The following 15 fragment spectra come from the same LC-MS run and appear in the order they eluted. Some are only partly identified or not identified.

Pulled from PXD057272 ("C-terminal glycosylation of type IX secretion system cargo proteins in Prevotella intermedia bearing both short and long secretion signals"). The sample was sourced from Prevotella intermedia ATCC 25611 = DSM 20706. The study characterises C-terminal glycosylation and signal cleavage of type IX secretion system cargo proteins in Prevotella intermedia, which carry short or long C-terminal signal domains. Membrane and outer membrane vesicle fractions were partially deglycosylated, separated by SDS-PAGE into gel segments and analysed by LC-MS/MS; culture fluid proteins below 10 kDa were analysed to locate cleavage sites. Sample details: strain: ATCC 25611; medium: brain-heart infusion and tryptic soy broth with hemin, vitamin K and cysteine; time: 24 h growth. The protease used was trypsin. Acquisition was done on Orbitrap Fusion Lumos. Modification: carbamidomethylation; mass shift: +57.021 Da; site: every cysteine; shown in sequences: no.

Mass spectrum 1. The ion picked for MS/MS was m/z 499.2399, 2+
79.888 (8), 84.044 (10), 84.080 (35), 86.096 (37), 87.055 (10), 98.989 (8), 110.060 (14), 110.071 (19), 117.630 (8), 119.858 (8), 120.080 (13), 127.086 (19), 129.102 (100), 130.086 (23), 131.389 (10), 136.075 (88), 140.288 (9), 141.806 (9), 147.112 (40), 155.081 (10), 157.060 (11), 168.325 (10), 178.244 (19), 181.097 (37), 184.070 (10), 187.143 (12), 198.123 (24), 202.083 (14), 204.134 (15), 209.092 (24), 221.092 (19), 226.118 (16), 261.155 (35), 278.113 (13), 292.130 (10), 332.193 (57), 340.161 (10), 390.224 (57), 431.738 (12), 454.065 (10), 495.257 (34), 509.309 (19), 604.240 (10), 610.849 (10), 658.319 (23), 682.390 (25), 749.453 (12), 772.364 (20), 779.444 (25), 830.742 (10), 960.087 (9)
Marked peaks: y1-H2O 129.102; Imm-Y 136.075; y4 332.193; y1 147.112; y3 261.155; Imm-K-NH3 84.080; y5 495.257; b2-NH3 209.092; a2 198.123; y1-NH3 130.086; y6 658.319; y7 772.364; a1 127.086; b2 226.118; y2 204.134; NY internal 278.113; Imm-Q-NH3 84.044; YAG internal 292.130; Imm-N 87.055; b3 340.161; b1 155.081
ID: [Delta:H(2)C(2)]-QANYYAGGK (confidence 90%)
PTMs: an acetaldehyde adduct on the N-terminus
Error: -1.2 ppm
Backbone bonds with an ion: 8 of 8

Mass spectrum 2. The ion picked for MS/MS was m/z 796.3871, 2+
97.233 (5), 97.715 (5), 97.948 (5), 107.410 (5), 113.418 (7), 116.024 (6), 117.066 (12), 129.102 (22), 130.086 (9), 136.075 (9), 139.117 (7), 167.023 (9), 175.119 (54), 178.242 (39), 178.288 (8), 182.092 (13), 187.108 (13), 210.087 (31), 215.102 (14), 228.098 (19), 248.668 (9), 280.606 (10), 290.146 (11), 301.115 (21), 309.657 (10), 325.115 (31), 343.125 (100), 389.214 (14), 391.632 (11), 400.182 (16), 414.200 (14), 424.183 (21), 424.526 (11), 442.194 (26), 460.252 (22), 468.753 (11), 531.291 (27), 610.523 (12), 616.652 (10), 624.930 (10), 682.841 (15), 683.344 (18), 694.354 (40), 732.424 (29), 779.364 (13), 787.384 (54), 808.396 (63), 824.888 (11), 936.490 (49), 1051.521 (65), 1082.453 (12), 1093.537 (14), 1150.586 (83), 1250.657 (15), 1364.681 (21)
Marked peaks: b3 343.125; y10 1150.586; y9 1051.521; y7 808.396; y1 175.119; prec-H2O^2+ 787.384; y8 936.490; y6 694.354; b3-H2O 325.115; b2-H2O 210.087; y5 531.291; b4 442.194; y4 460.252; y12 1364.681; b4-H2O 424.183; b2 228.098; y12^2+ M+1 683.344; y12^2+ 682.841; y3 389.214; a4 414.200; DV internal 215.102; DV-CO internal 187.108; y2 290.146; y8^2+ 468.753; Imm-Y 136.075
ID: [Acetyl]-GQDVVDKNYAAVDR (confidence 70%)

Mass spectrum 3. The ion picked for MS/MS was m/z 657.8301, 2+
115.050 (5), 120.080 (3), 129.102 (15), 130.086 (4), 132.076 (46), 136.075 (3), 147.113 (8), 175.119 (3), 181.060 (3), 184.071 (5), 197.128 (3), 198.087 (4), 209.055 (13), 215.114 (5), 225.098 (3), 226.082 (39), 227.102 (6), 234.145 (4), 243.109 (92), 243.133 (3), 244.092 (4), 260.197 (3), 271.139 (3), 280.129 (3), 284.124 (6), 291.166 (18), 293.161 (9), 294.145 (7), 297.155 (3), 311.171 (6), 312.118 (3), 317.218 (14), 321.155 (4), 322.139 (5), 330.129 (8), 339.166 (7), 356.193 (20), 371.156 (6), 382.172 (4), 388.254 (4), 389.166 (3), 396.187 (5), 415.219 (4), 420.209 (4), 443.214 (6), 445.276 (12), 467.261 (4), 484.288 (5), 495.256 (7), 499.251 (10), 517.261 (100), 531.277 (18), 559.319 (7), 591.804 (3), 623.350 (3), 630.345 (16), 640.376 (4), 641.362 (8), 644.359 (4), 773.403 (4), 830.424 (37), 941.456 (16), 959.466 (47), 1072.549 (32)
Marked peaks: y5 517.261; b2 243.109; y9 959.466; b2-NH3 226.082; y8 830.424; y10 1072.549; b3 356.193; y3 291.166; y9-H2O 941.456; y6 630.345; y1-H2O 129.102; y5-H2O 499.251; y1 147.113; EGE[Methyl] internal 330.129; b3-NH3 339.166; IEGE[Methyl] internal 443.214; PEGS internal 371.156; PEG internal 284.124; PE internal 227.102; a2 215.114; y1-NH3 130.086; y2 234.145; y7 773.403; y4 420.209; EGE[Methyl]-H2O internal 312.118; b2-H2O 225.098; IE internal 243.133; y11-H2O^2+ 591.804
ID: NQIEGE[Methyl]LPEGSK (confidence 90%)
PTMs: methylation on E6
Error: -0.5 ppm
Backbone bonds with an ion: 10 of 11
Source protein: Orotate phosphoribosyltransferase (pyrE, A0A2G9IHA2)

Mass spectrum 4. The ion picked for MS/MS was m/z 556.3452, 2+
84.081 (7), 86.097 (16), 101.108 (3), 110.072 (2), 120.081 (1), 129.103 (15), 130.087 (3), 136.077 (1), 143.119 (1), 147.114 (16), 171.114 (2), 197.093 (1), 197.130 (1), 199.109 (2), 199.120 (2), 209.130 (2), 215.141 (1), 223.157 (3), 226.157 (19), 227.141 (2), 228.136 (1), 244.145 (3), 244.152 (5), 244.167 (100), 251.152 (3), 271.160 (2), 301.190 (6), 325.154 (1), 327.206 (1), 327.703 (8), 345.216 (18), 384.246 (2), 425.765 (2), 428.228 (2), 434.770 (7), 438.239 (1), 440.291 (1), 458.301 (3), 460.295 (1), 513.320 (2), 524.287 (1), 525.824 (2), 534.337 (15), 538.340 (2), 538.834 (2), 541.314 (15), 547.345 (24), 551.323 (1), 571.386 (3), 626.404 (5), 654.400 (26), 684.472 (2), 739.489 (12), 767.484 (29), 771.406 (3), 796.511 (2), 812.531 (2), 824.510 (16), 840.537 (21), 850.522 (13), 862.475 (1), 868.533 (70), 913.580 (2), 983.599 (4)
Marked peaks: y2 244.167; b7 868.533; b6 767.484; b5 654.400; prec-H2O^2+ 547.345; a7 840.537; y2-H2O 226.157; y3 345.216; Imm-L/I 86.097; y1 147.114; b4 541.314; y1-H2O 129.103; b7-H2O 850.522; a6 739.489; b5^2+ 327.703; b7^2+ 434.770; Imm-K-NH3 84.081; a5 626.404; y1-NH3 130.087; Imm-K 101.108; y5 571.386; y4 458.301; y8 913.580; b3 428.228; b7-H2O^2+ 425.765; y7 812.531; b1 199.120; y6 684.472; b6^2+ 384.246; a4 513.320; TP internal 199.109; b4^2+ 271.160; TP-CO internal 171.114; y2-NH3 227.141; y3-H2O 327.206; IT internal 215.141; b4-NH3 524.287; y4-H2O 440.291; IT-H2O internal 197.130
ID: [Acetyl]-RTQIIITPK (confidence 80%)

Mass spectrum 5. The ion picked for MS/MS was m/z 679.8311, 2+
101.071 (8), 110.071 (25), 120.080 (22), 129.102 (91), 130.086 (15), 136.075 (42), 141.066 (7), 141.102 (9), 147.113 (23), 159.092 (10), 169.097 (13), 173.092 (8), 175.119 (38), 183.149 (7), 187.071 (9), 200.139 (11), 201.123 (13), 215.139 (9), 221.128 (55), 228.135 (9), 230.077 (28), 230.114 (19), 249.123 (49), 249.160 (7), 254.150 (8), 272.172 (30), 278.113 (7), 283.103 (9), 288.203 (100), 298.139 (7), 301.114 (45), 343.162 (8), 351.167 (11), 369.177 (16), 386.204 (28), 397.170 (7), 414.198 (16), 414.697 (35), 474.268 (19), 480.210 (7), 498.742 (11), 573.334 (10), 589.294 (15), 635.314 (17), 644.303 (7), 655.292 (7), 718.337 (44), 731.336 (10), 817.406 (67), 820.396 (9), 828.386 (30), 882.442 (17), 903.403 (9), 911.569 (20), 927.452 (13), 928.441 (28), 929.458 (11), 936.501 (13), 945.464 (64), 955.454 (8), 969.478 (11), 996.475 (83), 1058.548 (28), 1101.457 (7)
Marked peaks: y2 288.203; y7 817.406; y8 945.464; b3 301.114; y6 718.337; y1 175.119; y9 1058.548; y8-NH3 928.441; y3-NH3 386.204; y4 474.268; y11-H2O^2+ 635.314; b4 414.198; y5 589.294; y8-H2O 927.452; b3-H2O 283.103; b2 187.071; Imm-Q 101.071; N[Deamidated]NI internal 343.162; b4-NH3 397.170
ID: AN[Deamidated]NIQVEDADIR (confidence 98%)
PTMs: deamidation on N2
Error: +0.2 ppm
Backbone bonds with an ion: 9 of 11

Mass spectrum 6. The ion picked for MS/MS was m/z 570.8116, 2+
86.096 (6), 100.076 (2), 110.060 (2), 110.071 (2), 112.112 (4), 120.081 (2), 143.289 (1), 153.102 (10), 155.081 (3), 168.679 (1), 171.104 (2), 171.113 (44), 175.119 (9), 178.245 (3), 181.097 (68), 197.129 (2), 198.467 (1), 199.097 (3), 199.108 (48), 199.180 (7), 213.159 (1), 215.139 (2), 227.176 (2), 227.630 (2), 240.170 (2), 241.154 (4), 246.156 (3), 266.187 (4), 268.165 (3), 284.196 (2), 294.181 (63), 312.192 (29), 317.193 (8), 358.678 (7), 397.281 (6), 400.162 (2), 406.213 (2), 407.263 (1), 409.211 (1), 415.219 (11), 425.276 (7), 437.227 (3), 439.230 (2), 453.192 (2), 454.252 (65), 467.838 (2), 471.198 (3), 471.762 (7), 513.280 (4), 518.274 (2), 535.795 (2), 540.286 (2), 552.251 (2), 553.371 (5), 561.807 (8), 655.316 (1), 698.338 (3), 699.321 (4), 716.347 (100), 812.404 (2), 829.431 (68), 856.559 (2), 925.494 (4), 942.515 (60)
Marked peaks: y6 716.347; y7 829.431; b2-H2O 181.097; y4 454.252; b3-H2O 294.181; y8 942.515; b2 199.108; a2 171.113; b3 312.192; y7^2+ 415.219; y1 175.119; prec-H2O^2+ 561.807; y3 317.193; y6^2+ 358.678; LI-CO internal 199.180; y8^2+ 471.762; b4 425.276; a4 397.281; Imm-L/I 86.096; y9-H2O^2+ 513.280; y6-NH3 699.321; y8-NH3 925.494; FDHA internal 471.198; y6-H2O 698.338; y4-NH3 437.227; y2 246.156; a3 284.196; y7-NH3 812.404; FDH internal 400.162; y5-NH3 552.251; Imm-F 120.081; LI internal 227.176; y7-H2O^2+ 406.213; TL-H2O internal 197.129; Imm-H 110.071; TL internal 215.139; b8-H2O^2+ 439.230; b4-H2O 407.263
ID: [Delta:H(2)C(2)]-ATLIFDHAAR (confidence 80%)

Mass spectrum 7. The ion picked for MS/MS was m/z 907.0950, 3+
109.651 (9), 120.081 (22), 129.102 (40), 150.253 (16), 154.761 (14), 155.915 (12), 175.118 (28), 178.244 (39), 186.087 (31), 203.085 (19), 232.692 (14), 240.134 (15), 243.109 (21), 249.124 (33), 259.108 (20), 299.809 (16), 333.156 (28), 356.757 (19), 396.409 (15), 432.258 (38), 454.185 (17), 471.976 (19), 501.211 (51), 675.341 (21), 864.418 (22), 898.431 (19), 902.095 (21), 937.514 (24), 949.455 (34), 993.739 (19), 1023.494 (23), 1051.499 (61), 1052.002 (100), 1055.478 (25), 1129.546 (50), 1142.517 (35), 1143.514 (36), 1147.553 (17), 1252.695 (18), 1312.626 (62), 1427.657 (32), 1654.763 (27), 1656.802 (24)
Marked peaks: y19^2+ M+1 1052.002; y11 1312.626; y19^2+ 1051.499; b5-H2O 501.211; y21^2+ 1129.546; y3 432.258; y9 M+1 1143.514; y9 1142.517; y17^2+ 949.455; a2 249.124; y12 1427.657; GQ internal 186.087; FGQ internal 333.156; y1 175.118; y14 1654.763; y8 1055.478; Imm-F 120.081; y5 675.341; GQG internal 243.109; b2-H2O 259.108
ID: EFGQGVGFTAANIN[Deamidated]GLSHNEQDKER (confidence 90%)
PTMs: deamidation on N14
Error: -0.1 ppm
Backbone bonds with an ion: 11 of 24

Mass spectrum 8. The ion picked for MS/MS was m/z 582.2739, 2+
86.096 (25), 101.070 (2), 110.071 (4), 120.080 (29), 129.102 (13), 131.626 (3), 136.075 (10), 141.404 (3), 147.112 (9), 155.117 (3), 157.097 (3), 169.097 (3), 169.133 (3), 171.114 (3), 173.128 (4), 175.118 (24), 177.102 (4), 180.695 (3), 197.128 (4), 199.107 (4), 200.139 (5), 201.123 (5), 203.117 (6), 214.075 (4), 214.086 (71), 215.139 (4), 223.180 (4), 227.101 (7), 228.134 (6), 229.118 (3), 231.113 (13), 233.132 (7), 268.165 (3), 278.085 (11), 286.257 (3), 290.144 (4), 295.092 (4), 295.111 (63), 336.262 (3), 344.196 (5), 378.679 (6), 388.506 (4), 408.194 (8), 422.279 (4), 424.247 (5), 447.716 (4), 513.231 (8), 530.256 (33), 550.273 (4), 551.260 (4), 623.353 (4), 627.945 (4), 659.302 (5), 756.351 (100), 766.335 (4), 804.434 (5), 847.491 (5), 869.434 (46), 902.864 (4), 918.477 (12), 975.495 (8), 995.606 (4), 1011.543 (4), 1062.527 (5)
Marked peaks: y6 756.351; b2 295.111; y7 869.434; y4 530.256; Imm-F 120.080; Imm-L/I 86.096; y1 175.118; b2-CH4SO 231.113; b3 408.194; y4-NH3 513.231; PE internal 227.101; y6^2+ 378.679; b3-CH4SO 344.196; y5 659.302; PE-CO internal 199.107; prec-CH4SO^2+ 550.273; y2 290.144
ID: FM[Oxidation]LPEPE[Methyl]DR (confidence 85%)
PTMs: oxidation on M2 and methylation on E7
Error: +0.3 ppm
Backbone bonds with an ion: 6 of 8
Source protein: Phosphoribosylformylglycinamidine synthase (purL, A0A2G8IAN7)

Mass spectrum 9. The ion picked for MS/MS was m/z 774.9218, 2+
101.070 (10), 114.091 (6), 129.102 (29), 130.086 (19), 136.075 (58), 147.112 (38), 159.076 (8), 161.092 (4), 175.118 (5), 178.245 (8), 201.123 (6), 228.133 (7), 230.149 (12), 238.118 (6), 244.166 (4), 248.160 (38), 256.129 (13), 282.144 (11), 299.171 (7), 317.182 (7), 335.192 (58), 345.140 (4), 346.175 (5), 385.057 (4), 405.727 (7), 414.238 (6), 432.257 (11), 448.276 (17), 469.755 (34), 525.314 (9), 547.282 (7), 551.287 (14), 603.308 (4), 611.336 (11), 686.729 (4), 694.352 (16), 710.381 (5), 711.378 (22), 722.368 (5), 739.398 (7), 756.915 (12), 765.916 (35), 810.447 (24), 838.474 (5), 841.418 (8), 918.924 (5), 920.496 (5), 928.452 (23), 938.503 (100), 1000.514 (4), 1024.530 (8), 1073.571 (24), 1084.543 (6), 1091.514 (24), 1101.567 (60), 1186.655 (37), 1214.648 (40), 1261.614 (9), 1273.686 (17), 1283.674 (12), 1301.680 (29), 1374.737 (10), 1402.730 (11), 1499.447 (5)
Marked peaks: b8 938.503; b9 1101.567; y3 335.192; Imm-Y 136.075; b10 1214.648; y1 147.112; y2 248.160; a10 1186.655; prec-H2O^2+ 765.916; b8^2+ 469.755; y1-H2O 129.102; b11 1301.680; b7 810.447; a9 1073.571; b6 711.378; y1-NH3 130.086; y4 448.276; a11 1273.686; b6-NH3 694.352; b9^2+ 551.287; b2 256.129; b11-H2O 1283.674; y2-H2O 230.149; b12 1402.730; y5 611.336; a12 1374.737; Imm-Q 101.070; b4 525.314; y9 1024.530; b7^2+ 405.727; y3-H2O 317.182; a2 228.133; y6 739.398; b9-NH3 1084.543; b2-H2O 238.118; LS internal 201.123; a1 114.091; b8-H2O 920.496; y6-NH3 722.368
ID: [Acetyl]-VNLRGEVQYLSTK (confidence 80%)

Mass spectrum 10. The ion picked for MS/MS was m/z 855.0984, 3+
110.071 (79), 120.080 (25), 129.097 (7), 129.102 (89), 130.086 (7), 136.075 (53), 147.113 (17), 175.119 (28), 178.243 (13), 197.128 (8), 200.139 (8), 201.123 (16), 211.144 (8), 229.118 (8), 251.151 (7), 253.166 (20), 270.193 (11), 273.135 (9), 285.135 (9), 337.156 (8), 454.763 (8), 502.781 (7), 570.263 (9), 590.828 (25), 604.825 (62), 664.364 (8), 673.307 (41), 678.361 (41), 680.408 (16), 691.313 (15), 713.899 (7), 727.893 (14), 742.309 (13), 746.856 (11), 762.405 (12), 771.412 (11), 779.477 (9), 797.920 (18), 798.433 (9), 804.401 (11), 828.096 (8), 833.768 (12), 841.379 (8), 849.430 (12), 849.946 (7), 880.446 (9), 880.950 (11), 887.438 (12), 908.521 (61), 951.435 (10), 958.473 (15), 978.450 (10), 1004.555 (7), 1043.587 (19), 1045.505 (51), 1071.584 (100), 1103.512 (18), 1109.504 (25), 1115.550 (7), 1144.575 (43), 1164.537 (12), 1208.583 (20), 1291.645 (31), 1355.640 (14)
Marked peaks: b9 1071.584; Imm-H 110.071; b10^2+ 604.825; b8 908.521; Imm-Y 136.075; y9-CH4SO 1045.505; y10-CH4SO 1144.575; y5-H2O 673.307; b11^2+ 678.361; y11-CH4SO 1291.645; y1 175.119; Imm-F 120.080; y9 1109.504; b2-NH3 253.166; y10 1208.583; a9 1043.587; b14-H2O^2+ 797.920; EV-CO internal 201.123; b6 680.408; y8-CH4SO 958.473; y5 691.313; y11 1355.640; b12^2+ 727.893; prec-CH4SO^3+ 833.768; y7-CH4SO 887.438; b13-H2O^2+ 762.405; y6 804.401; b15^2+ M+1 880.950; b2 270.193; b13^2+ 771.412; y12^2+ 746.856; y7 951.435; HF internal 285.135; b7 779.477; b15^2+ 880.446; EV internal 229.118; y5-H2O^2+ 337.156; PL internal 211.144; b8^2+ 454.763
ID: IRPLAEVEYHFVSAM[Oxidation]IW[Oxidation]ANER (confidence 70%)

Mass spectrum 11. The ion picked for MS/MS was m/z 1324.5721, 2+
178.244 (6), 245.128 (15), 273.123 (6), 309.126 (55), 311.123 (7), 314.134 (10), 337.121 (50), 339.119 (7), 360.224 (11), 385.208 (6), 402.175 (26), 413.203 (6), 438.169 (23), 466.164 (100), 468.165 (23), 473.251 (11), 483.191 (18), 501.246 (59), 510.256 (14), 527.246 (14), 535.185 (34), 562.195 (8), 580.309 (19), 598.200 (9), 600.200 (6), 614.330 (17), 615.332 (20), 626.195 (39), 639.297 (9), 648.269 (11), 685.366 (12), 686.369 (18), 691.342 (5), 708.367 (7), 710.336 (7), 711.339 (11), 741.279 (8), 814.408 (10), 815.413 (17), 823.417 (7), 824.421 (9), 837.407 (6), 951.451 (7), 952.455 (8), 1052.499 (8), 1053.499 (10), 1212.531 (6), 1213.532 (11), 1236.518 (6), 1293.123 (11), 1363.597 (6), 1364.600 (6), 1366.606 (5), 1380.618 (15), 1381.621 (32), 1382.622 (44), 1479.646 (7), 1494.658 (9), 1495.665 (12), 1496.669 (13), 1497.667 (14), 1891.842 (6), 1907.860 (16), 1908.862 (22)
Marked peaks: b3 466.164; a2 309.126; b2 337.121; b4 626.195; a3 438.169; y13 1497.667; PTDVN internal 527.246; PTD internal 314.134; a4 598.200; b4-CH4SO 562.195; y13-H2O 1479.646; b2-CH4SO 273.123; PTDV internal 413.203; y17-H2O 1891.842; y12-NH3 1366.606
ID: [Delta:H(2)C(2)]-M[Oxidation]YECLPTDVNPTCTNEQGYSVK (confidence 40%)

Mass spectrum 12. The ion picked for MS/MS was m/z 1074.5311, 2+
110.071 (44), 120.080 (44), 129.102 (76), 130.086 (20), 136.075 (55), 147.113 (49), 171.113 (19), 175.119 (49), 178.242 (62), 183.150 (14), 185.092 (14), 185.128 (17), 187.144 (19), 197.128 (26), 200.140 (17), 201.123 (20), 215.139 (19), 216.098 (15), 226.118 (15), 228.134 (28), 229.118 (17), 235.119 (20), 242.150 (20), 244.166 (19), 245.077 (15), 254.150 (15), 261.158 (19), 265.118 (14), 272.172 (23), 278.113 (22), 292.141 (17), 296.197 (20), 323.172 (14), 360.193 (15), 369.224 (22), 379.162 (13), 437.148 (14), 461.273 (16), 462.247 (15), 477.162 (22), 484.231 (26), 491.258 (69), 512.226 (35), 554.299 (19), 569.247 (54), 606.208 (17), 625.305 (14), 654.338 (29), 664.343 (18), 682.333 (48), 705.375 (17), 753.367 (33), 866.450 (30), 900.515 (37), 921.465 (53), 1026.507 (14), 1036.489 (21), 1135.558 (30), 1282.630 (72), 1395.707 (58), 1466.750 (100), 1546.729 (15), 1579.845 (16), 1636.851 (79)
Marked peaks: y13 1466.750; y15 1636.851; y11 1282.630; y4 491.258; y12 1395.707; Imm-Y 136.075; b6 569.247; y8 921.465; y1 175.119; b7 682.333; Imm-H 110.071; Imm-F 120.080; b5 512.226; b8 753.367; y10 1135.558; b9 866.450; a7 654.338; TL-H2O internal 197.128; a5 484.231; b3 278.113; y9 1036.489; PH internal 235.119; GIA internal 242.150; TL-CO internal 187.144; TL internal 215.139; IF internal 261.158; GI internal 171.113; GPH internal 292.141; IA internal 185.128; y14 1579.845; NT internal 216.098
ID: GYGPHGIAIFVDTLTDNTTR (confidence 90%)
PTMs: none
Error: -7.9 ppm
Backbone bonds with an ion: 11 of 19

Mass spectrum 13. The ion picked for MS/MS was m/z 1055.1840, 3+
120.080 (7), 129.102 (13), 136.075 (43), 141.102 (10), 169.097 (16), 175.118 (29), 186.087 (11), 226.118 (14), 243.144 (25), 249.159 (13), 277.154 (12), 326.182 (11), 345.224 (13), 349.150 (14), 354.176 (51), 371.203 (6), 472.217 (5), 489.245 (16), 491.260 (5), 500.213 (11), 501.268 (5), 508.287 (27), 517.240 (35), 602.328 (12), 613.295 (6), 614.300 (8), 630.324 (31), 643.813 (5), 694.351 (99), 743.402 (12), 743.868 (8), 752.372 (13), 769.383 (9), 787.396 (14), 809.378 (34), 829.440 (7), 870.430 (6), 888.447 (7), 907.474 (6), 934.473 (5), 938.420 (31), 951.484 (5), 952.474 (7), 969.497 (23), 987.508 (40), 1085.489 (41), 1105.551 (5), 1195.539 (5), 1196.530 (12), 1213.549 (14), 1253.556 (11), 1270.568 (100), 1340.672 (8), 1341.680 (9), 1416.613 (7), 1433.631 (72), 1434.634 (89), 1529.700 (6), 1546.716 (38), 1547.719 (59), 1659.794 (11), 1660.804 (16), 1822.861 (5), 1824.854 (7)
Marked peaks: y6 694.351; y12 1434.634; y13 1547.719; PAGQ internal 354.176; Imm-Y 136.075; y9 1085.489; b10 987.508; PAGQY internal 517.240; y7 809.378; y8 938.420; PAGQYI internal 630.324; y1 175.118; y4 508.287; b10-H2O 969.497; y14 1660.804; PA internal 169.097; b8 787.396; PAG internal 226.118; GQY internal 349.150; YI-CO internal 249.159; b15^2+ 752.372; y3 345.224; YI internal 277.154; y10-H2O 1196.530; GQ internal 186.087; y11-H2O 1253.556; PA-CO internal 141.102; b14 M+1 1341.680; b8-H2O 769.383; b15-NH3^2+ 743.868; b14 1340.672; Imm-F 120.080; b9 888.447; y12-H2O 1416.613; b9-H2O 870.430; y13-H2O 1529.700; y4-NH3 491.260
ID: GTKN[Deamidated]GNTITVPAGQYILYGEFEDGEYGIR (confidence 70%); or GTKNGN[Deamidated]TITVPAGQYILYGEFEDGEYGIR (confidence 15%)
Localization is not certain.

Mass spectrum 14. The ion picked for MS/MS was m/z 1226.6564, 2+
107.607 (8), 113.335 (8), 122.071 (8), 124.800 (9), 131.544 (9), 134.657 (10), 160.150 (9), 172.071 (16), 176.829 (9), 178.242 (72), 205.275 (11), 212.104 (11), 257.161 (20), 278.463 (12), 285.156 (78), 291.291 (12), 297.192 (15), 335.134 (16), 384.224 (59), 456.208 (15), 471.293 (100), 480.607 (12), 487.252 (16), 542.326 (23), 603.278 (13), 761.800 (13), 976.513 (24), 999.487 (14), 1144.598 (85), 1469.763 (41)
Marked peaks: y5 471.293; y12 1144.598; b3 285.156; b4 384.224; y15 1469.763; y10 976.513; y6 542.326; a3 257.161; b2 172.071; PATGE internal 456.208; PATGEF internal 603.278; PGG internal 212.104
ID: NGLVITSGQLPIDPATGEFAPGGIK (confidence 90%)
PTMs: none
Error: -1.1 ppm
Backbone bonds with an ion: 8 of 24

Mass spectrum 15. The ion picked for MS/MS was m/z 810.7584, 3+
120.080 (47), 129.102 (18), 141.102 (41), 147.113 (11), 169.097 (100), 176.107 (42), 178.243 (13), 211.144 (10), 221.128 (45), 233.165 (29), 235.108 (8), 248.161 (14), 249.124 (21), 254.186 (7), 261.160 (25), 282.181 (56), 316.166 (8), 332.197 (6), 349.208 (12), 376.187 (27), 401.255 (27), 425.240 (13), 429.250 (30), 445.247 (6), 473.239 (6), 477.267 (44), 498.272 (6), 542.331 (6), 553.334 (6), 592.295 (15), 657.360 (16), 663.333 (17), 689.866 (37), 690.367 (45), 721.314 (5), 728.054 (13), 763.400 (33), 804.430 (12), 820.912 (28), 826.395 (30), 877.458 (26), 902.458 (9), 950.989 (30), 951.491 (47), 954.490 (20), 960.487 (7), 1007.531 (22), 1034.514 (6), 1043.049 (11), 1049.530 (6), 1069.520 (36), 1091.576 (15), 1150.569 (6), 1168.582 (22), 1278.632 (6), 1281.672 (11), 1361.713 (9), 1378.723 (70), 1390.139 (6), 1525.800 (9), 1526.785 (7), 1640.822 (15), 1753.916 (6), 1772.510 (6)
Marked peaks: PA internal 169.097; y13 1378.723; PAL internal 282.181; y17^2+ M+1 951.491; Imm-F 120.080; a2 221.128; y13^2+ M+1 690.367; y5 477.267; PA-CO internal 141.102; y13^2+ 689.866; y10 1069.520; y14^2+ 763.400; y17^2+ 950.989; y8 826.395; PALF internal 429.250; LF-CO internal 233.165; y15^2+ 820.912; FID internal 376.187; y16^2+ 877.458; LF internal 261.160; y18^2+ 1007.531; y11 1168.582; b2 249.124; y9 954.490; y1-H2O 129.102; y7 663.333; PALFID internal 657.360; y6 592.295; y15 1640.822; y20^2+ 1091.576; y2 248.161; y20^3+ 728.054; PLVD internal 425.240; y3 349.208; y1 147.113; y12 1281.672; y19^2+ 1043.049; PL internal 211.144; y14 1525.800; YA internal 235.108; IDFP internal 473.239; PLVDK internal 553.334; y11-H2O 1150.569; y16 1753.916; ALF internal 332.197; PALFI internal 542.331
ID: FTPALFIDFPLVDKYAN[Deamidated]GATTK (confidence 99%)
PTMs: deamidation on N17
Error: +0.6 ppm
Backbone bonds with an ion: 19 of 21